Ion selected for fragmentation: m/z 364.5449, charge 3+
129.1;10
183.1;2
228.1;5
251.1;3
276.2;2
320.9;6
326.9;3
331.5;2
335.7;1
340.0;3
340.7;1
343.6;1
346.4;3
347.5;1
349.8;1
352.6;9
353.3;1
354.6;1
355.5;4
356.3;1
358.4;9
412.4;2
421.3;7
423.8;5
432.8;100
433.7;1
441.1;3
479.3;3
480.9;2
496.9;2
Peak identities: 432.8 = y7^2, 228.1 = b2, 358.4 = p-18^3
Proposed sequence: VKPSETFKR
Probability correct: 95%
Next best: -
PTMs: none; Elemental formula: C49H82N14O14; Calculated monoisotopic mass: 1090.6135 Da; Precursor mass error: -0.6 ppm; Share of listed intensity explained: 59%; Bond coverage: 1 of 8; Protein: Chaperone protein DnaJ (dnaJ, A6QHC2); Taxon: Staphylococcus aureus; Neutral mass: 1090.613 Da

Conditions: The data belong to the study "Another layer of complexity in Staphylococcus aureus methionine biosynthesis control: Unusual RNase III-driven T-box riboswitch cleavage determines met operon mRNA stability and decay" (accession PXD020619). Species sampled: Staphylococcus aureus subsp. aureus str. Newman. The peptides come from proteins digested with trypsin. MS2 fragmentation method: CID. The fragment scans are low resolution (about ±0.5 m/z).